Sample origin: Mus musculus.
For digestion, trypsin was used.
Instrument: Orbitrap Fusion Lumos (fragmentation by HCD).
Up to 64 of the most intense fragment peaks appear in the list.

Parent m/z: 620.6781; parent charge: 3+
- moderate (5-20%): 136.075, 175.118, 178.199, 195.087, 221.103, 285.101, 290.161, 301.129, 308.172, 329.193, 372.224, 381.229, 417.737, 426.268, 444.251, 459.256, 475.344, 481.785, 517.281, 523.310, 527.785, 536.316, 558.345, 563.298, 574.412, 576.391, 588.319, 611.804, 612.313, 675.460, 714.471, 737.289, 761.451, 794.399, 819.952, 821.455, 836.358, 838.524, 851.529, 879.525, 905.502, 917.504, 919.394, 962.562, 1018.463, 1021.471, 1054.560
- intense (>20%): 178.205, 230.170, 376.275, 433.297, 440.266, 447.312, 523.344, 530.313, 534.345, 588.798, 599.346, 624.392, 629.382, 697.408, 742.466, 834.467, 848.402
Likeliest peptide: K[TMT6plex]GDVLHM[Oxidation]HYTGK[TMT6plex] (60%); [TMT6plex]-KGDVLHM[Oxidation]HYTGK[TMT6plex] (40%)
Positional isomers that this scan does not fully resolve.
Protein: Peptidyl-prolyl cis-trans isomerase FKBP2 (Fkbp2, P45878); Species: Mus musculus; Neutral mass: 1859.012 Da
Assigned peaks, assuming the first:
136.075 → immonium Y
230.170 → whole tag
376.275 → y1
417.737 → y5++
433.297 → y2
440.266 → b6++
530.313 → b3
534.345 → y3
599.346 → prec-CH4SO+++
629.382 → b4
697.408 → y4
714.471 → a5
742.466 → b5
834.467 → y5
851.529 → a6
879.525 → b6
917.504 → y6-CH4SO
962.562 → b7-CH4SO
1054.560 → y7-CH4SO